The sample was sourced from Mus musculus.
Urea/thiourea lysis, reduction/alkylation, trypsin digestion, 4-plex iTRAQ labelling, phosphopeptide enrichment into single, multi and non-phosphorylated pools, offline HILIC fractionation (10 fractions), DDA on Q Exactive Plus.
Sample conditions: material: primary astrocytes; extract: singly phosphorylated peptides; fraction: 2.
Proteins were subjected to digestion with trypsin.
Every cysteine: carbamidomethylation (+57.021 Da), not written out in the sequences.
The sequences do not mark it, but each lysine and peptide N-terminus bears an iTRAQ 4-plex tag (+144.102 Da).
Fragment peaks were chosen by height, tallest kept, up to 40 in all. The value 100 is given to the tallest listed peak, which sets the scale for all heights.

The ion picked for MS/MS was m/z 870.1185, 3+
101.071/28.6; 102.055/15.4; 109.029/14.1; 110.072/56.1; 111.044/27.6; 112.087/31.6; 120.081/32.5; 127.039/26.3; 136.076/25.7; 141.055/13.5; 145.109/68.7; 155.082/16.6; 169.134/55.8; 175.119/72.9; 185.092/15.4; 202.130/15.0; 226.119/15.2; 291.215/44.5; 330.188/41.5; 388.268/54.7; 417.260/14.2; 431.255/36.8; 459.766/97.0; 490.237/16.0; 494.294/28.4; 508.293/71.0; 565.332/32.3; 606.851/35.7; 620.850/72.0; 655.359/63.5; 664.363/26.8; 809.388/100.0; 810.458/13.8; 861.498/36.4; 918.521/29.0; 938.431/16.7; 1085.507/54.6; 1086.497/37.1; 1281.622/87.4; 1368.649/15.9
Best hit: GQTTGKGPPQSPVFEGVYNNSR (0.99)
Modified residues: only the fixed ones
Explained intensity: 71%
Cleavages seen: 12 of 21
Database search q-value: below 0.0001
Protein match: Ataxin-2-like protein (Atxn2l, Q7TQH0)
Fragment ions: immonium Q = 101.071; immonium E = 102.055; immonium R-NH3 = 112.087; immonium F = 120.081; immonium Y = 136.076; whole tag = 145.109; internal GP = 155.082; y1+ = 175.119; internal SP = 185.092; b1+ = 202.130; internal PQ = 226.119; b2+ = 330.188; b6++ = 431.255; b7++ = 459.766; y4+ = 490.237; b8++ = 508.293; b10++ = 620.850; b11-H2O++ = 655.359; b11++ = 664.363; y7+ = 809.388; b6+ = 861.498; b7+ = 918.521; y8+ = 938.431; y9+ = 1085.507; y11+ = 1281.622; y12+ = 1368.649